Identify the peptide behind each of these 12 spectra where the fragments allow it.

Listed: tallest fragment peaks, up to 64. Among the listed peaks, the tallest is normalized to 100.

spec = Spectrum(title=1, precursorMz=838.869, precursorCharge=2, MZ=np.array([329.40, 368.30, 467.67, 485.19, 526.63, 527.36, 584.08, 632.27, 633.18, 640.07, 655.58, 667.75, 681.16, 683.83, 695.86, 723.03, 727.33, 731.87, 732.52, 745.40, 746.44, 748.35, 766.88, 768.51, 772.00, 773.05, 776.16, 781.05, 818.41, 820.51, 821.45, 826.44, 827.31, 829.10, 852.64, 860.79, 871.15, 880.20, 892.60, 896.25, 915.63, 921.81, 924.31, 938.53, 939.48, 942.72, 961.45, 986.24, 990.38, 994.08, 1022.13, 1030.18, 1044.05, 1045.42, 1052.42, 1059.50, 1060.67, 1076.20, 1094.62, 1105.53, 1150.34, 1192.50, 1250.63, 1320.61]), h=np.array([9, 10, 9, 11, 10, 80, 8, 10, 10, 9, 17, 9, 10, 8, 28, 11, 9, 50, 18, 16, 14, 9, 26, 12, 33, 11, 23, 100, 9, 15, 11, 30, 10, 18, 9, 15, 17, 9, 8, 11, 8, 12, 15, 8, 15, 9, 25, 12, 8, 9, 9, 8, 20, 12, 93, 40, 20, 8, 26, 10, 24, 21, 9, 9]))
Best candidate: SEGSYS(+79.97)AFLQPPASR
Confidence: outside chance, 35%
Also possible: S(+79.97)EGSYSAFLQPPASR - outside chance, 30%; SEGS(+79.97)YSAFLQPPASR - outside chance, 20%
These differ only in where the modification sits.
Peak identities, assuming the first: 527.36 y5, 655.58 y6, 768.51 y7, 915.63 y8, 924.31 b9-H3PO4, 1052.42 b10-H3PO4, 1150.34 b10

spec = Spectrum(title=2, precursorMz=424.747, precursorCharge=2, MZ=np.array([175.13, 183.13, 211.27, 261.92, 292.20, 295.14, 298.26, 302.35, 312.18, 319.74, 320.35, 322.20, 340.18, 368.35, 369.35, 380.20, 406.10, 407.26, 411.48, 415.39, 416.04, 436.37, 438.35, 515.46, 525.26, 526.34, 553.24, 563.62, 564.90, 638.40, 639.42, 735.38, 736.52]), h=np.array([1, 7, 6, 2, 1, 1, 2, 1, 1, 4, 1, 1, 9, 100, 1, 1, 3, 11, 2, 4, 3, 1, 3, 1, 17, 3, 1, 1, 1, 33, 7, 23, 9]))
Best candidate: LPISGAYK
Confidence: favoured, 80%
Also possible: none
Peak identities: 183.13 a2, 211.27 b2, 319.74 y6²⁺, 368.35 y7²⁺, 411.48 b4, 416.04 parent-H2O²⁺, 438.35 y4, 525.26 y5, 526.34 y5 isotope, 638.40 y6, 639.42 y6 isotope, 735.38 y7, 736.52 y7 isotope

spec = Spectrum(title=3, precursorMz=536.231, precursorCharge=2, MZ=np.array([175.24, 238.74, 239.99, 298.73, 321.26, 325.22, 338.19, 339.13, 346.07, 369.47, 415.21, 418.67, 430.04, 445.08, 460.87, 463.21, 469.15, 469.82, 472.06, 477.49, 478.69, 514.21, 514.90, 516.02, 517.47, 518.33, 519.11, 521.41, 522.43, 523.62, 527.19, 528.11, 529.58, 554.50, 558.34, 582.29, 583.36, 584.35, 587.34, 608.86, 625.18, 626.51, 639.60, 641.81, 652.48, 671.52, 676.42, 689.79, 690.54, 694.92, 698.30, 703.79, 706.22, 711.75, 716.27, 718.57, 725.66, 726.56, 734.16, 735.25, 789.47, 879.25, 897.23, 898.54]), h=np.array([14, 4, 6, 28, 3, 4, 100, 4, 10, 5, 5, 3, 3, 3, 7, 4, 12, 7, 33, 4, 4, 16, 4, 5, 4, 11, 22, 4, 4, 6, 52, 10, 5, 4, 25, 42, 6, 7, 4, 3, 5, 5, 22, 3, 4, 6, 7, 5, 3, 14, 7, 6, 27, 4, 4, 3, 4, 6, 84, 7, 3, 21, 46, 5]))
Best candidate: unassigned

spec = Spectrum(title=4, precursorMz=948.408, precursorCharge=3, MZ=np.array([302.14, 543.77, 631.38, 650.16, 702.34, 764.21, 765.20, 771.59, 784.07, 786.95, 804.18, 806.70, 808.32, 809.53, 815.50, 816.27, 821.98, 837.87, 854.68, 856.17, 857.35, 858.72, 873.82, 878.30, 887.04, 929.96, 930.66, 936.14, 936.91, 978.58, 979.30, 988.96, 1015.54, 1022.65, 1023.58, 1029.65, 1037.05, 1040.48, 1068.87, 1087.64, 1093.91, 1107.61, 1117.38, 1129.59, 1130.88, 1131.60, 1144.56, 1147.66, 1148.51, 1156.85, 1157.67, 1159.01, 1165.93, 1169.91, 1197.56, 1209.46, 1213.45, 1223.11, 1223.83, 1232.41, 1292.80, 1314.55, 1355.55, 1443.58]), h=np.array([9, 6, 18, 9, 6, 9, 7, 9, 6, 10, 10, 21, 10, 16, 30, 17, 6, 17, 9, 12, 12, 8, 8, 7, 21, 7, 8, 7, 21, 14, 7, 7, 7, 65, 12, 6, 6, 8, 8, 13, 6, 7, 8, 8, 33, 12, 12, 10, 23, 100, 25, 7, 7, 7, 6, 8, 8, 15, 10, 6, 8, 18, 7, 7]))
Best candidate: GPFDS(+79.97)SESDDDFHVAAAAAGGKPTASAGK
Confidence: favoured, 65%
Also possible: GPFDSS(+79.97)ESDDDFHVAAAAAGGKPTASAGK - outside chance, 30%
These differ only in where the modification sits.
Peak identities, assuming the first: 302.14 b3, 543.77 y13²⁺, 631.38 y7, 702.34 b7-H3PO4, 806.70 y18²⁺, 808.32 b14²⁺, 815.50 y26-H3PO4³⁺, 857.35 b26³⁺, 887.04 b8, 936.91 b19-H3PO4²⁺, 979.30 y21²⁺, 1015.54 y12, 1022.65 y22²⁺, 1117.38 b10, 1130.88 y24²⁺, 1156.85 b24-H3PO4²⁺

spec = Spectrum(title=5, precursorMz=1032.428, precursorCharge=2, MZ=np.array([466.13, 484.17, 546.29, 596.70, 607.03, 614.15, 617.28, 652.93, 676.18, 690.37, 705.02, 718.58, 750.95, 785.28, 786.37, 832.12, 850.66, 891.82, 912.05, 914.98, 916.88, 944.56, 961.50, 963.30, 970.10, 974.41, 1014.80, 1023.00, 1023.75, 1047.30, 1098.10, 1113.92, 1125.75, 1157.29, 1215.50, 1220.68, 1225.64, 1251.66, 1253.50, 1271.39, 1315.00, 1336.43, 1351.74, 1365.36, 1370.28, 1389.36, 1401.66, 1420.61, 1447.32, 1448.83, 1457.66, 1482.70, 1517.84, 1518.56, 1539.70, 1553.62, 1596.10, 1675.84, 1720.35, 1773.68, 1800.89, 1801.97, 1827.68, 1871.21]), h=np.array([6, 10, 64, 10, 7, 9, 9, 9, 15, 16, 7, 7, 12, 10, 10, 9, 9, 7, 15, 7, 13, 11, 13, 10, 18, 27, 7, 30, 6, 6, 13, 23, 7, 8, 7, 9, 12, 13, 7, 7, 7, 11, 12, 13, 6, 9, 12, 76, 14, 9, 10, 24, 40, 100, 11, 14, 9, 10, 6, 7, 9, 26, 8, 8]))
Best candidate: no confident match

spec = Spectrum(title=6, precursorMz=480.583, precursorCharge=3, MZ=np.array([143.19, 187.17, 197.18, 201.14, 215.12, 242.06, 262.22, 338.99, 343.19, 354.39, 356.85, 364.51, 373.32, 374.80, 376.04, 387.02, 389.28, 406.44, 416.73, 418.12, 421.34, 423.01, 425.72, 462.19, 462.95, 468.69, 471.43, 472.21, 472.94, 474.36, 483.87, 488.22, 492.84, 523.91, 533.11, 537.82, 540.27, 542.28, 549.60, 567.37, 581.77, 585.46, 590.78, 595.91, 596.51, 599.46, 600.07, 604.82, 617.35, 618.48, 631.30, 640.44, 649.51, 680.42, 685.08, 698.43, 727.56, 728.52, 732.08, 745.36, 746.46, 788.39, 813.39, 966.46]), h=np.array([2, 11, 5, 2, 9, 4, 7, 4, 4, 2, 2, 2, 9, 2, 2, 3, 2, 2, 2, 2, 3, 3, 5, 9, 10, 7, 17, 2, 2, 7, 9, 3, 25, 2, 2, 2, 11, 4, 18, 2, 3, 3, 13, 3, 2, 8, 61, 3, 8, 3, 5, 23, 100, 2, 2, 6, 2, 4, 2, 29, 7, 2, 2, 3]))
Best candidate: unknown

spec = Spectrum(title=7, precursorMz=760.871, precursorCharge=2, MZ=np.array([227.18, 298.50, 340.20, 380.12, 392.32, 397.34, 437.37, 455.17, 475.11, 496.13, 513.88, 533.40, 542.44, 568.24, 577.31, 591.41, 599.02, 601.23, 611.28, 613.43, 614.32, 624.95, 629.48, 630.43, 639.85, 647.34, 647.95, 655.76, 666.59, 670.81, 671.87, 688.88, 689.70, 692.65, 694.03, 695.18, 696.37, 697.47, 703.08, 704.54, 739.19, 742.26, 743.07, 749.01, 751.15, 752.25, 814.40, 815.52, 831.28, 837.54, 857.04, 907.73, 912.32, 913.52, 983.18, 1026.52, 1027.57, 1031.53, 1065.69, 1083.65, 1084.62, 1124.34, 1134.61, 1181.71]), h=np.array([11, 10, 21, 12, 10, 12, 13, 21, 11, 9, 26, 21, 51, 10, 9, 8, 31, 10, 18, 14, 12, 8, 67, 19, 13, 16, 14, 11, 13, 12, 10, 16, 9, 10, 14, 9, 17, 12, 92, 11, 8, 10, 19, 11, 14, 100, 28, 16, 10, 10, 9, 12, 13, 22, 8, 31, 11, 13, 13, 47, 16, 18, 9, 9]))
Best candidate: unassigned

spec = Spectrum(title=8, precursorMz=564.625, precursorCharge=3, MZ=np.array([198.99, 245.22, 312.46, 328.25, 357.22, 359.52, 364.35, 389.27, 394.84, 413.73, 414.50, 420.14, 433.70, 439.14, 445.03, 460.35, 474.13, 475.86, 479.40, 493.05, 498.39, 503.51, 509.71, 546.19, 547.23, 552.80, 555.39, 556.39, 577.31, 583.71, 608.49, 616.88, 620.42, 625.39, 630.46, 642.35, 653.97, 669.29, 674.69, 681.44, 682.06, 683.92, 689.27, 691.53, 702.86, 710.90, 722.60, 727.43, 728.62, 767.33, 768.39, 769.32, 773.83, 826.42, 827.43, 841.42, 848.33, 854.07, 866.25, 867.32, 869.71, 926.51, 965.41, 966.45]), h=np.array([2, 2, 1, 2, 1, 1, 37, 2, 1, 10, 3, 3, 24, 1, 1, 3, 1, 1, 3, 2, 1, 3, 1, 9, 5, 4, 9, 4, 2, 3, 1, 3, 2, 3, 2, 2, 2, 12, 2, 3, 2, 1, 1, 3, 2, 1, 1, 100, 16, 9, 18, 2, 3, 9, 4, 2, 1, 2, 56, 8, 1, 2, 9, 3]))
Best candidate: no reliable match

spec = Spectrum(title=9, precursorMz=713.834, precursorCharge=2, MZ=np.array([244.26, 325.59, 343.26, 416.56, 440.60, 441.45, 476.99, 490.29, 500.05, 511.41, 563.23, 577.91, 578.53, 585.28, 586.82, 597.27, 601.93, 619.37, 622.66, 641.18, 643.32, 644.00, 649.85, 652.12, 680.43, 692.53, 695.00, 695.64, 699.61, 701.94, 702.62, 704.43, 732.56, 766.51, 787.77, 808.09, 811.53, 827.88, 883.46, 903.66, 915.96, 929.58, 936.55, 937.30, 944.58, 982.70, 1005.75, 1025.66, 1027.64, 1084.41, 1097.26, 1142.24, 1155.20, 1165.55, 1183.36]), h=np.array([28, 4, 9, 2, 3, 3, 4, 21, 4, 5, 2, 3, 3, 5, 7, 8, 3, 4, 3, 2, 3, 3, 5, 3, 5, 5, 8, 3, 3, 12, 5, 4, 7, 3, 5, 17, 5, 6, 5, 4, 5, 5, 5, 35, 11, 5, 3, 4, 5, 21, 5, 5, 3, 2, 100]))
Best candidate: unassigned

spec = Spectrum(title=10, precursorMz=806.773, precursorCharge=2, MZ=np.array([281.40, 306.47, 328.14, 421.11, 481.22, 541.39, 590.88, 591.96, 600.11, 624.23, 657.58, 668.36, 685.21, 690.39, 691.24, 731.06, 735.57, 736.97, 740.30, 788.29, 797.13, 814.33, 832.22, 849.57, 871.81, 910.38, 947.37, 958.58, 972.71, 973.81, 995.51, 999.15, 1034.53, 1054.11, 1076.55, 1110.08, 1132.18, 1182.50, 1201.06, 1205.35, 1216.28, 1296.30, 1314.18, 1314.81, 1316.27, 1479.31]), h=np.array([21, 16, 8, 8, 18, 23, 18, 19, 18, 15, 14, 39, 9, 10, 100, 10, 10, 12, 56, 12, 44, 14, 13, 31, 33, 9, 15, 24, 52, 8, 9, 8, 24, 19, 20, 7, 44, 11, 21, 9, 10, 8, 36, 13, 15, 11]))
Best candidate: unknown

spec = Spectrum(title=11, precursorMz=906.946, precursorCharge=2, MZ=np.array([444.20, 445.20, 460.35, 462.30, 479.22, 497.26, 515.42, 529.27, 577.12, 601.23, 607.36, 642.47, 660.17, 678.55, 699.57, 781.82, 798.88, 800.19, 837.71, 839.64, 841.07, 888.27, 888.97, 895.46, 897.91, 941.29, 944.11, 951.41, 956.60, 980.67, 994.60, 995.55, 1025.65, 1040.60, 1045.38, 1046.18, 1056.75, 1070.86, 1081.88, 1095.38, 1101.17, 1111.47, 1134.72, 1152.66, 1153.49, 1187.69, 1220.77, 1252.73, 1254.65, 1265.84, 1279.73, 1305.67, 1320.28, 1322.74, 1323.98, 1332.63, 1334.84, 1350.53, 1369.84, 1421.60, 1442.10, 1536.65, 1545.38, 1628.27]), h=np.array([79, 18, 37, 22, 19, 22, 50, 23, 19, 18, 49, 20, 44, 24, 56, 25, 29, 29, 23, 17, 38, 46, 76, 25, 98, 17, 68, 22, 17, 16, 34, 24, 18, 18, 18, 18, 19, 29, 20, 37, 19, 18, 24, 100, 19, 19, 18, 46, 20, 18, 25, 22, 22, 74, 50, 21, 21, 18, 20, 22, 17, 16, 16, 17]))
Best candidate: not identified

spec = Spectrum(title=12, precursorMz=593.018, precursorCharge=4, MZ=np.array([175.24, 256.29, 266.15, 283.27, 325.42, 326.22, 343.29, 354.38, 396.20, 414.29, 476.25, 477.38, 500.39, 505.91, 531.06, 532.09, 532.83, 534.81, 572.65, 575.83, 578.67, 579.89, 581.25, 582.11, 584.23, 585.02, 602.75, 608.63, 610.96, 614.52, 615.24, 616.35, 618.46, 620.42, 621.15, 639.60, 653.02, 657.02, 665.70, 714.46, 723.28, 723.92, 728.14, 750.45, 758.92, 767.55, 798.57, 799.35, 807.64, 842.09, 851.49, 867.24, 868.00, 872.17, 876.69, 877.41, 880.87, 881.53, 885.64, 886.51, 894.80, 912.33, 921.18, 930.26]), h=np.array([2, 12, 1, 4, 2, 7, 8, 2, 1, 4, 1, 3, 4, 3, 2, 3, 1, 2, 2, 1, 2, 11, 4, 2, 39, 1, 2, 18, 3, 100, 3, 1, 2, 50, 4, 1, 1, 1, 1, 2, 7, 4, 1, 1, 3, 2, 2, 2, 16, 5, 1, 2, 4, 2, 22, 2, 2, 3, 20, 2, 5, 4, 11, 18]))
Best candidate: QELES(+79.97)LRSSS(+79.97)PAPASSAPAPAR
Confidence: outside chance, 35%
Also possible: QELESLRSS(+79.97)S(+79.97)PAPASSAPAPAR - outside chance, 20%; QELESLRS(+79.97)SS(+79.97)PAPASSAPAPAR - outside chance, 15%
These differ only in where the modification sits.
Peak identities, assuming the first: 175.24 y1, 256.29 y5²⁺, 343.29 y3, 500.39 b4, 807.64 b14²⁺, 885.64 b16-H2O²⁺, 921.18 b17-H2O²⁺, 930.26 b17²⁺

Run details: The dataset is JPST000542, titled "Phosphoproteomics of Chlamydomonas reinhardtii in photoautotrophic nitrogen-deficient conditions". The study asks which phosphorylation events depend on the kinase TAR1 in Chlamydomonas reinhardtii under photoautotrophic nitrogen-deficient conditions with air containing 5% CO2. Wild type, the tar1-1 mutant and a third line (C1, probably a complemented line) were sampled at 0, 0.5 and 6 h, with four replicates each, for phosphoproteomics. Phosphopeptide-enriched digests of Chlamydomonas cells analysed by LC-MS/MS on an LTQ Orbitrap. Enzyme: trypsin. The mass spectrometer was LTQ Orbitrap. Expect fragment mass errors of up to 0.5 m/z.